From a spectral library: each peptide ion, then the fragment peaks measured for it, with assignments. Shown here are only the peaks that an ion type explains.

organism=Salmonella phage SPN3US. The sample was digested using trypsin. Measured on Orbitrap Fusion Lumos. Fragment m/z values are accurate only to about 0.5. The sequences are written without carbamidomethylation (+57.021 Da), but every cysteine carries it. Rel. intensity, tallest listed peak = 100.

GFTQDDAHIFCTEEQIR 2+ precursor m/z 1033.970
110.11, 23 (immonium H)
120.07, 15 (immonium F)
175.18, 38 (y1)
177.13, 14 (a2)
205.18, 13 (b2)
288.19, 15 (y2)
306.07, 15 (b3)
398.22, 10 (y3-H2O)
416.29, 17 (y3)
434.21, 8 (b4)
531.20, 10 (b5-H2O)
545.32, 23 (y4)
707.26, 10 (a7)
775.37, 17 (y6)
844.35, 22 (a8)
854.29, 7 (b8-H2O)
872.33, 29 (b8)
873.32, 9 (b8 isotope)
931.91, 12 (y15^2+)
935.42, 27 (y7)
985.36, 13 (b9)
1082.39, 100 (y8)
1083.42, 19 (y8 isotope)
1132.44, 8 (b10)
1195.53, 40 (y9)
1196.45, 11 (y9 isotope)
1332.60, 15 (y10)
Conf.: 99%

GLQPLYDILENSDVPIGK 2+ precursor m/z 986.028
129.11, 5 (y1-H2O)
136.14, 6 (immonium Y)
143.19, 23 (a2)
147.13, 4 (y1)
171.04, 16 (b2)
186.12, 7 (y2-H2O)
204.16, 28 (y2)
271.21, 3 (a3)
299.19, 13 (b3)
317.21, 6 (y3)
396.24, 11 (b4)
414.25, 100 (y4)
415.23, 6 (y4 isotope)
509.23, 3 (b5)
513.23, 16 (y5)
628.36, 3 (y6)
655.21, 2 (b6-NH3)
672.31, 5 (b6)
697.36, 2 (y7-H2O)
715.32, 14 (y7)
769.36, 3 (b7-H2O)
787.26, 3 (b7)
829.33, 8 (y8)
830.35, 2 (y8 isotope)
940.36, 2 (y9-H2O)
958.35, 11 (y9)
1071.42, 13 (y10)
1184.48, 6 (y11)
1299.55, 6 (y12)
1462.56, 3 (y13)
1672.72, 3 (y15)
Conf.: 99%

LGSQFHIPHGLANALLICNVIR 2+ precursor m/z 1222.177
110.07, 10 (immonium H)
175.07, 13 (y1)
368.16, 4 (b4-H2O)
386.12, 6 (b4)
387.30, 3 (y3)
484.22, 3 (y4-NH3)
501.30, 3 (y4)
515.34, 5 (b5-H2O)
533.25, 10 (b5)
534.15, 2 (b5 isotope)
642.37, 38 (a6)
652.30, 12 (b6-H2O)
661.35, 8 (y5)
662.40, 3 (y5 isotope)
670.34, 100 (b6)
671.33, 46 (b6 isotope)
755.41, 53 (a7)
765.42, 10 (b7-H2O)
774.34, 8 (y6)
782.51, 3 (y14^2+)
783.42, 91 (b7)
784.38, 51 (b7 isotope)
880.52, 3 (b8)
887.62, 10 (y7 or y16^2+)
1000.68, 4 (y8)
1185.67, 4 (y10)
1186.71, 3 (y10 isotope)
1643.86, 4 (y15-NH3)
1660.89, 19 (y15)
Conf.: 99%

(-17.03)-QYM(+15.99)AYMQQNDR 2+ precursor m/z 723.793
136.17, 17 (immonium Y)
175.13, 45 (y1)
257.20, 8 (b2-H2O)
272.13, 13 (y2-H2O)
290.25, 8 (y2)
404.15, 14 (y3)
422.14, 100 (b3)
423.13, 14 (b3 isotope)
465.19, 8 (a4)
493.14, 29 (b4)
513.37, 8 (y8^2+)
532.25, 18 (y4)
660.21, 25 (y5)
714.79, 13 (p-H2O^2+)
791.28, 52 (y6)
954.29, 26 (y7)
955.21, 8 (y7 isotope)
1025.45, 13 (y8)
Conf.: 99%

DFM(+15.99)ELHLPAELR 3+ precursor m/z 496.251
120.28, 35 (immonium F)
395.26, 11 (b6^2+)
417.25, 10 (y3)
418.28, 12 (y7^2+)
475.05, 10 (y8^2+)
488.24, 16 (y4)
585.27, 100 (y5)
586.31, 13 (y5 isotope)
698.38, 22 (y6)
835.38, 14 (y7)
Conf.: 99%